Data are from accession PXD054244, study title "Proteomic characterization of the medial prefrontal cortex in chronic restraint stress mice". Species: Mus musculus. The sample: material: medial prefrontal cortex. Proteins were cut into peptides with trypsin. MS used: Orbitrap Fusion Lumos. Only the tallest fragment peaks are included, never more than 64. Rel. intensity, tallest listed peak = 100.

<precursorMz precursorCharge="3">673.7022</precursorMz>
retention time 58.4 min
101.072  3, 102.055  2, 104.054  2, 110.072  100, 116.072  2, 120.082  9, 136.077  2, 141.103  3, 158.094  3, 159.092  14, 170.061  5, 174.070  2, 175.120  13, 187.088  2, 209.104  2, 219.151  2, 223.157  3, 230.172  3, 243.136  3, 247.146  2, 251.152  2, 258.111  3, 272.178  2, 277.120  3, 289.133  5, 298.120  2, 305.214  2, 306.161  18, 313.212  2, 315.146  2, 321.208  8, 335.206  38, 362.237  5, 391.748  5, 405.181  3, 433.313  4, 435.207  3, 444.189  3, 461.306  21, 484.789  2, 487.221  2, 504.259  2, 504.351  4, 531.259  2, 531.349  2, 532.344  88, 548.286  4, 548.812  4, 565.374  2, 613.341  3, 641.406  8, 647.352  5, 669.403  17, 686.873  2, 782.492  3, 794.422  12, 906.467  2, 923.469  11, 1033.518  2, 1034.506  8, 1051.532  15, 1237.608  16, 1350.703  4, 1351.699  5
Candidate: [TMTpro]-GVAHLWQEFVLEMR, probability 0.99
Mods: a TMTpro tag on the N-terminus
Formula: C87[13C]7H144N22[15N]2O23S
Theoretical neutral mass: 2018.0732 Da
Precursor error: +5.7 ppm
Explained intensity: 92%
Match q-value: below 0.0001
Source protein: Rab3 GTPase-activating protein catalytic subunit (Rab3gap1, Q80UJ7)
Taxon: Mus musculus
Precursor neutral mass: 2018.085 Da
Peak assignments: 175.120 [y1], 306.161 [y2], 435.207 [y3], 548.286 [y4], 647.352 [y5], 794.422 [y6], 923.469 [y7], 1051.532 [y8], 1237.608 [y9], 1350.703 [y10], 362.237 [b1], 461.306 [b2], 532.344 [b3], 669.403 [b4], 335.206 [b4++], 782.492 [b5], 391.748 [b5++], 484.789 [b6++], 548.812 [b7++], 613.341 [b8++], 686.873 [b9++], 158.094 [y1-NH3], 289.133 [y2-NH3], 531.259 [y4-NH3], 1033.518 [y8-H2O], 1034.506 [y8-NH3], 433.313 [a2], 504.351 [a3], 641.406 [a4], 209.104 [internal AH], 219.151 [internal FV-CO], 223.157 [internal HL-CO], 243.136 [internal LE], 247.146 [internal FV], 251.152 [internal HL], 258.111 [internal QE], 277.120 [internal EF], 315.146 [internal WQ], 405.181 [internal QEF], 444.189 [internal WQE], 101.072 [imm. Q], 102.055 [imm. E], 104.054 [imm. M], 110.072 [imm. H], 120.082 [imm. F], 159.092 [imm. W], 305.214 [cleaved tag], 1351.699 [y10 isotope]